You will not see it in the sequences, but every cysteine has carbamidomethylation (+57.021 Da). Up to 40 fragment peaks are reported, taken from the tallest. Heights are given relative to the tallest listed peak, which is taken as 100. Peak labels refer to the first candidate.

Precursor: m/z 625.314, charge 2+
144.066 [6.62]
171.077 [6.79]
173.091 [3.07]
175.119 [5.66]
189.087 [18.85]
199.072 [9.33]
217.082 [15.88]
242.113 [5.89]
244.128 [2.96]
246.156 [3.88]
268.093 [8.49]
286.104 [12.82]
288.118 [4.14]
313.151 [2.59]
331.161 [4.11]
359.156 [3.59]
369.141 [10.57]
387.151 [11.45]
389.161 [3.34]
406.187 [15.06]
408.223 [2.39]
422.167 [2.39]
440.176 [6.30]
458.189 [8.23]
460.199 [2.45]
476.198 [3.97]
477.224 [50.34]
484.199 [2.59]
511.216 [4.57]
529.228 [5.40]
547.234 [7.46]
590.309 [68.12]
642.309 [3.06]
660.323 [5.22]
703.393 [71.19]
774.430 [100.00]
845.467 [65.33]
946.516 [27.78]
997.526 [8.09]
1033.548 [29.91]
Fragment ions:
175.119 y1 +R
246.156 y2 +A
406.187 y3 +C
477.224 y4 +A
590.309 y5 +L
703.393 y6 +L
774.430 y7 +A
845.467 y8 +A
946.516 y9 +T
1033.548 y10 +S
217.082 b2 +DT
476.198 b5 +STA
547.234 b6 +A
660.323 b7 +L
389.161 y3-NH3
460.199 y4-NH3
199.072 b2-H2O
286.104 b3-H2O
387.151 b4-H2O
458.189 b5-H2O
529.228 b6-H2O
642.309 b7-H2O
189.087 a2
173.091 int(TA)
244.128 int(TAA)
331.161 int(STAA)
Leading candidate: DTSTAALLACAR [99%]
PTMs: only the fixed ones
Elemental formula: C50H88N16O19S
Matched intensity: 88%
Bonds covered: 10 of 11
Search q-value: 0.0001
Neutral mass: 1248.613 Da

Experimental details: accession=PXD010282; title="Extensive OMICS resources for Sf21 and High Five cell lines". Organisms in this study: Spodoptera frugiperda and Trichoplusia ni. Conditions of this sample: strain: High Five; material: cells; extract: tryptic peptides, high pH reversed-phase prefractionated; method: MaxQuant Andromeda peak list, HCD FTMS. Proteins were digested with trypsin. Charge deconvolution was applied to those fragments whose charge was readable.